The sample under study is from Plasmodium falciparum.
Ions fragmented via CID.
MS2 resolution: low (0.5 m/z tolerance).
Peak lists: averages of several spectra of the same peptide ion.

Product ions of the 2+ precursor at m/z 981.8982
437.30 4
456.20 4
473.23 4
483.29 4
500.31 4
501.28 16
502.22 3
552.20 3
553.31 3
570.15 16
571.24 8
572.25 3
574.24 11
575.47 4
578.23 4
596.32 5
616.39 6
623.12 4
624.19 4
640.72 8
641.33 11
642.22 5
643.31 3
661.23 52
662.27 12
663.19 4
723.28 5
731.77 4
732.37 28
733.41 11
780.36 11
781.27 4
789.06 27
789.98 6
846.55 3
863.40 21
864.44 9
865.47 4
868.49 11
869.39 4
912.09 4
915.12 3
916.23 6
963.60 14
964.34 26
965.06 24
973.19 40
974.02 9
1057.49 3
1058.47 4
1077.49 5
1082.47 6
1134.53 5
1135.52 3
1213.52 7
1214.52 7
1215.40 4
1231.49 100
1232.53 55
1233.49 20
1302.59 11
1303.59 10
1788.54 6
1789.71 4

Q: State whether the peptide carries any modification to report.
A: Yes - cyclisation to pyroglutamate on Q1, carbamidomethylation on C2 and carbamidomethylation on C5.

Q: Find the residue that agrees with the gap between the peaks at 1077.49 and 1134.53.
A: The match is glycine (G): gap 57.04, residue mass 57.02.

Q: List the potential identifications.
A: Q(pyro)C(cam)DNC(cam)APGTLMASHFDR [99%]

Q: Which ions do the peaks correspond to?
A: 437.30 (y(3)) | 473.23 (a(4)) | 483.29 (b(4)-H2O) | 501.28 (b(4)) | 502.22 (b(4) isotope) | 574.24 (y(4)) | 616.39 (y(11) 2+) | 661.23 (b(5) or y(5)) | 731.77 (y(13) 2+) | 732.37 (y(6) or b(6)) | 789.06 (y(14) 2+) | 863.40 (y(7)) | 864.44 (y(7) isotope) | 868.49 (b(8)-H2O) | 973.19 (parent-H2O 2+) | 1077.49 (y(9)) | 1082.47 (b(10)-H2O) | 1134.53 (y(10)) | 1135.52 (y(10) isotope) | 1231.49 (y(11) or b(11)) | 1302.59 (y(12) or b(12)) | 1788.54 (b(16)) | 1789.71 (b(16) isotope)